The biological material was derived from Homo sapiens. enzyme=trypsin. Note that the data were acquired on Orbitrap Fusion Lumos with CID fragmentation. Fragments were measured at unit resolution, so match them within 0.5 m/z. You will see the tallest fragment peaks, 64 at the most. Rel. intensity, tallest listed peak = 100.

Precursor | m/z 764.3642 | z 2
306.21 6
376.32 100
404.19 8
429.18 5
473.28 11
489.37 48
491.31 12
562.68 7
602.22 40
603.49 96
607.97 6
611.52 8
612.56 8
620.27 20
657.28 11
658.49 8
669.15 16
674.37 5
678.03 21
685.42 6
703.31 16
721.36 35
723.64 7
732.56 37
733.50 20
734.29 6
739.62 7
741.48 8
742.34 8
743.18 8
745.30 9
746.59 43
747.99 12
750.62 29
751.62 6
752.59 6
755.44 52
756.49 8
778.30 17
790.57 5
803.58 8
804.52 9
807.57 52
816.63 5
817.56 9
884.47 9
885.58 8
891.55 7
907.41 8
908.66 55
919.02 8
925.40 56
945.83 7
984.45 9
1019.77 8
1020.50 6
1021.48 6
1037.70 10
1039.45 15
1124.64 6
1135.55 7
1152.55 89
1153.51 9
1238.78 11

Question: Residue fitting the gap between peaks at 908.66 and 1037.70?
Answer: With a residue mass of 129.04, glutamate (E) matches the gap of 129.04.

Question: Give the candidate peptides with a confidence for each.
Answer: [Acetyl]-MDDSETGFNLK[TMT6plex], probability 99%

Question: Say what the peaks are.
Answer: y1 = 376.32, y2 = 489.37, y3 = 603.49, y4 = 750.62, y5 = 807.57, y6 = 908.66, y7 = 1037.70, y8 = 1124.64, y10^2+ = 678.03, b3 = 404.19, b4 = 491.31, b5 = 620.27, b6 = 721.36, b7 = 778.30, b8 = 925.40, b9 = 1039.45, b10 = 1152.55, y4-H2O = 732.56, y5-NH3 = 790.57, y6-NH3 = 891.55, y10-H2O^2+ = 669.15, b4-H2O = 473.28, b5-H2O = 602.22, b6-H2O = 703.31, b8-H2O = 907.41, b10-NH3 = 1135.55, precursor-H2O^2+ = 755.44, y4 iso1 = 751.62, b10 iso1 = 1153.51